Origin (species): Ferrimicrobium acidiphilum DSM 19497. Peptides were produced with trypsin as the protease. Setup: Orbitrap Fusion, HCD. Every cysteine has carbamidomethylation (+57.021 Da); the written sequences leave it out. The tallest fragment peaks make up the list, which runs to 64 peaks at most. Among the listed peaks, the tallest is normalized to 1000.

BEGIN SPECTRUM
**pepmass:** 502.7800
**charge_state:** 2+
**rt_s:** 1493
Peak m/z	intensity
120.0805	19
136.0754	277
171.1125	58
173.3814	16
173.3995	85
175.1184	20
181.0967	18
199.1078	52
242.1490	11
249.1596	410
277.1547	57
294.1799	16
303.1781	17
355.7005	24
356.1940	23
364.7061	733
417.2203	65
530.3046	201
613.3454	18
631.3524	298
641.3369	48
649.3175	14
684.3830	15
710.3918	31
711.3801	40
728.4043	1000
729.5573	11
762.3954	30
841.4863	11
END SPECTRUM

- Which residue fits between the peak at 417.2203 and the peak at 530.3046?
  The spacing of 113.0843 matches leucine or isoleucine (L/I), whose residue mass is 113.0841.

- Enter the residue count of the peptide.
  8 residues.

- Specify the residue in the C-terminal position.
  R = arginine.

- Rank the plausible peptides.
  {"YLPTLNQR": 0.99}

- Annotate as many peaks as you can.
  728.40 [y6] | 364.71 [y6 2+] | 249.16 [a2] | 631.35 [y5] | 136.08 [imm. Y] | 530.30 [y4] | 417.22 [y3] | 171.11 [PT-CO internal] | 277.15 [b2] | 199.11 [PT internal] | 711.38 [y6-NH3] | 710.39 [y6-H2O] | 355.70 [y6-H2O 2+] | 356.19 [b3-H2O] | 175.12 [y1] | 181.10 [PT-H2O internal] | 613.35 [y5-H2O] | 303.18 [y2] | 841.49 [y7]

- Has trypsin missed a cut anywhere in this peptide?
  None present.

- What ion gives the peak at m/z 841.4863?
  What appears at m/z 841.4863 is y7, namely the last 7 residues (LPTLNQR), charge 1+.

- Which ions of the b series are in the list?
  b2.

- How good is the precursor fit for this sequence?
  The m/z calculates to 502.7798, so the error is +0.4 ppm.